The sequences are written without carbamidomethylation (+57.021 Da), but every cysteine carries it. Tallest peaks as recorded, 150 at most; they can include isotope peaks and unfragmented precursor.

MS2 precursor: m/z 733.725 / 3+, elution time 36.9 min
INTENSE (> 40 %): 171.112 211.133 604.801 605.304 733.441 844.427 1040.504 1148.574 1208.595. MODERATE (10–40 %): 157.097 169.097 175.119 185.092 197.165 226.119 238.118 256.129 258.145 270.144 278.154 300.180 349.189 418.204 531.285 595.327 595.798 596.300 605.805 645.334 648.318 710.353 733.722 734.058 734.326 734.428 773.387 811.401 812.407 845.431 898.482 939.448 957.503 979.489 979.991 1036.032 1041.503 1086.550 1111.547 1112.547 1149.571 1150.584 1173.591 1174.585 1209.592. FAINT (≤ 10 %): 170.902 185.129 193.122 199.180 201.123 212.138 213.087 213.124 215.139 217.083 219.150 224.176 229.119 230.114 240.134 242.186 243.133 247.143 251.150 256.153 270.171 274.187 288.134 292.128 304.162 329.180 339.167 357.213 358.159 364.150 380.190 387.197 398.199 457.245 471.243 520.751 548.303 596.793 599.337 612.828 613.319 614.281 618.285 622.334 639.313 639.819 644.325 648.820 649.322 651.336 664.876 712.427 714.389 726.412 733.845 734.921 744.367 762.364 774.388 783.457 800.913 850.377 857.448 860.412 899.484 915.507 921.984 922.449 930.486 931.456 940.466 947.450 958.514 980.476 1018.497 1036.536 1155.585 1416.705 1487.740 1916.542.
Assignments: 175.119 [y1], 304.162 [y2], 418.204 [y3], 531.285 [y4], 645.334 [y5], 773.387 [y6], 387.197 [y6^2+], 844.427 [y7], 957.503 [y8], 1086.550 [y9], 1173.591 [y10], 651.336 [y11^2+], 1416.705 [y12], 1487.740 [y13], 744.367 [y13^2+], 800.913 [y14^2+], 921.984 [y16^2+], 979.489 [y17^2+], 1036.032 [y18^2+], 242.186 [b2], 357.213 [b3], 599.337 [b5], 712.427 [b6], 783.457 [b7], 898.482 [b8], 940.466 [y8-NH3], 1155.585 [y10-H2O], 224.176 [b2-H2O], 548.303 [b10-H2O^2+], 612.828 [b11-H2O^2+], 613.319 [b11-NH3^2+], 733.722 [parent^3+], 358.159 [int DLE], 471.243 [int LDLE], 734.058 [parent^3+ isotope], 774.388 [y6 isotope], 845.431 [y7 isotope], 899.484 [b8 isotope], 958.514 [y8 isotope], 979.991 [y17^2+ isotope], 1036.536 [y18^2+ isotope], 1174.585 [y10 isotope]
Candidates, best first:
  KLDLELADKSEIAQNLNER [99%]
Monoisotopic mass: 2198.1543 Da
Share of listed intensity explained: 31%
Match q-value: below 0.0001
Source protein: PilO (pilO, Q306N4)
Protein's organism: Myxococcus xanthus
Precursor neutral mass: 2198.153 Da
Likely co-fragmented peptide: GLSPATQTDFVAMK (2+, m/z 733.37): 171.112 [b2], 258.145 [b3], 278.154 [y2], 349.189 [y3], 595.327 [y5], 710.353 [y6], 811.401 [y7], 1040.504 [y9], 1111.547 [y10], 1208.595 [y11]

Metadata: The origin of the sample is Myxococcus xanthus DK 1622. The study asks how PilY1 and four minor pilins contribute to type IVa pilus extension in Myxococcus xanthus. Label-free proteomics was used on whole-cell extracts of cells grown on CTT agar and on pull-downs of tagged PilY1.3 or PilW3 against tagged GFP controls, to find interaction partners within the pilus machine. Sample details: strain: DK1622 derivative. Protease: trypsin. Spectrometer: Q Exactive.